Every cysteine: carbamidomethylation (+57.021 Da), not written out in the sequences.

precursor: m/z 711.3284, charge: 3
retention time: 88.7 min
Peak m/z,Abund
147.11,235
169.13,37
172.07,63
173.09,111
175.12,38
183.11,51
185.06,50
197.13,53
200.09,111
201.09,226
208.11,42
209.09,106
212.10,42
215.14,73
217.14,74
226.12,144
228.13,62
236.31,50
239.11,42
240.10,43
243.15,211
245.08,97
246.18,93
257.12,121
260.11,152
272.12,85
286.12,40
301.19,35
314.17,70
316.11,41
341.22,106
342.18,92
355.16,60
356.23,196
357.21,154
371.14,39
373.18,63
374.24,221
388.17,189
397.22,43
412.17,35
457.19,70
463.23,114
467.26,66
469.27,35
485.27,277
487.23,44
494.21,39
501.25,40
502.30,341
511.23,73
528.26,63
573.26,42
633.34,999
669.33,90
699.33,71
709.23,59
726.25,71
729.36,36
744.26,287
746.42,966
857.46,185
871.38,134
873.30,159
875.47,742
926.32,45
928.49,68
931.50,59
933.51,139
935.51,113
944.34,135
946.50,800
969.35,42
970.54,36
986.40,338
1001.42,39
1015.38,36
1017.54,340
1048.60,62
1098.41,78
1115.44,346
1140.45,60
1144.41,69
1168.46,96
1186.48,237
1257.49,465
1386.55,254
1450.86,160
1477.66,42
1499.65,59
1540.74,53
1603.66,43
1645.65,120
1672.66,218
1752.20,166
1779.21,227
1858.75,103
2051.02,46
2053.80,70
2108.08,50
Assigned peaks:
mz,ion
633.34,y5
746.42,y6
946.50,y8
875.47,y7
1115.44,b11
502.30,y4
1017.54,y9
986.40,b10
485.27,y4-17
1386.55,b14
1186.48,b12
147.11,y1
201.09,internal EA
374.24,y3
243.15,b2
356.23,y3-18
388.17,internal MQQ
857.46,y7-18
357.21,y3-17
260.11,internal MQ
226.12,b2-17
871.38,b9
257.12,internal QQ
173.09,internal EA-28
245.08,internal DE
1168.46,b12-18
246.18,y2
272.12,internal EAA
1098.41,b11-17
511.23,b5-17
699.33,b7
314.17,internal AEL
457.19,internal PGMGN
928.49,y8-18
172.07,internal GN
528.26,b5
228.13,internal QV
1499.65,b15
397.22,b4
212.10,internal NP
316.11,internal DEA
501.25,internal LMQQ
286.12,internal PGM
Leading candidate: KNPGMGNGDDEAAELMQQVK (prob. 99%)
Theoretical neutral mass: 2130.9674 Da
Bonds covered: 15 of 19
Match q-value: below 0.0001
Protein's organism: Rattus norvegicus
Measured neutral mass: 2130.963 Da

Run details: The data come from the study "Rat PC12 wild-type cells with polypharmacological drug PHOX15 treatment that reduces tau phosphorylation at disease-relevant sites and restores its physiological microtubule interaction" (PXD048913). The specimen is from Rattus norvegicus. Enzyme: trypsin. Instrument = Q Exactive.